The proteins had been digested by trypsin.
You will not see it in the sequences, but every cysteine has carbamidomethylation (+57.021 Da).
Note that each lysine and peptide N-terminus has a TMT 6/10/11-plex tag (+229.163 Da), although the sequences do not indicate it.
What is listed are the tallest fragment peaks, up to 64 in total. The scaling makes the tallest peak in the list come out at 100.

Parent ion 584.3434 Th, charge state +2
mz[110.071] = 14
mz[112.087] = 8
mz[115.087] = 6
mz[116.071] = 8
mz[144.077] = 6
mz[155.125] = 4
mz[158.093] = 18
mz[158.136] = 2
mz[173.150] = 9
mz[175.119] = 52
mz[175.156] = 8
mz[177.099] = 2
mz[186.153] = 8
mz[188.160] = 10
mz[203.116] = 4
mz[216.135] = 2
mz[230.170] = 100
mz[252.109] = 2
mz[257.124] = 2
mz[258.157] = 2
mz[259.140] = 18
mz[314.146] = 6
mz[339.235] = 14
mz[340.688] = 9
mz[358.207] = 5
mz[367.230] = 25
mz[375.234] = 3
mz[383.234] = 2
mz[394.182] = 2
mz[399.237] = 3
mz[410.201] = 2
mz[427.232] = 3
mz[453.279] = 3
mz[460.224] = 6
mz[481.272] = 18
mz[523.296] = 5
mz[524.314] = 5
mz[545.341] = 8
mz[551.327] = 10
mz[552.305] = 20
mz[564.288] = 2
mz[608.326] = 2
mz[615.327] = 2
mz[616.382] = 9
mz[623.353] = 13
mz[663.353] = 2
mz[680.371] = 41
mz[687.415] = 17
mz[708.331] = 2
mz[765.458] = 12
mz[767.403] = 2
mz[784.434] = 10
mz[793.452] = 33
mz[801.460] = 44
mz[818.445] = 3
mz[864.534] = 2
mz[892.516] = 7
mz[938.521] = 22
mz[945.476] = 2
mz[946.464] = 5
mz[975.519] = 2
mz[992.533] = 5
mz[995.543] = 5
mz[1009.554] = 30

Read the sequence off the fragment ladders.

The 2+ precursor at m/z 584.3434 corresponds to a neutral mass of 1166.672 Da.

Series: y; read from: C-terminus; start: water plus a proton (19.018):
y1 175.119: +156.101 = R
y3 375.234: +200.115 = a gap that fits L/I + S, or T + V (order open)
y5 545.341: +170.107 = a gap that fits A + V, or G + L/I (order open)
y6 616.382: +71.041 = A
y7 687.415: +71.033 = A
y8 801.460: +114.045 = N
MH+ - last y ion: 366.22 = H with the terminal +229.16

Beginning at a proton (1.007), read the b ions from the N-terminus:
b1 367.230: +366.223 = H with the terminal +229.16
b2 481.272: +114.042 = N
b3 552.305: +71.033 = A
b4 623.353: +71.048 = A
b5 680.371: +57.018 = G
b6 793.452: +113.081 = L/I
b7 892.516: +99.064 = V
Difference between MH+ less water and the last b ion: 257.15 = a gap that fits R + T (order open)

b 892.516 plus y 175.119 differs from the neutral mass plus two protons by 101.05 = T

It matches HNAAGLVTR, which is 1166.672 Da by calculation. Telling L from I takes more than these masses.

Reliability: very high, 99%
What each peak is:
| m/z | ion |
|---|---|
| 110.071 | imm(H) |
| 112.087 | imm(R-NH3) |
| 158.093 | y1-NH3 |
| 175.119 | y1 |
| 230.170 | intact tag |
| 257.124 | int NAA |
| 258.157 | y2-H2O |
| 259.140 | y2-NH3 |
| 314.146 | int NAAG |
| 339.235 | a1 |
| 340.688 | b5^2+ |
| 358.207 | y3-NH3 |
| 367.230 | b1 |
| 375.234 | y3 |
| 453.279 | a2 |
| 481.272 | b2 |
| 524.314 | a3 |
| 545.341 | y5 |
| 552.305 | b3 |
| 616.382 | y6 |
| 623.353 | b4 |
| 680.371 | b5 |
| 687.415 | y7 |
| 765.458 | a6 |
| 784.434 | y8-NH3 |
| 793.452 | b6 |
| 801.460 | y8 |
| 892.516 | b7 |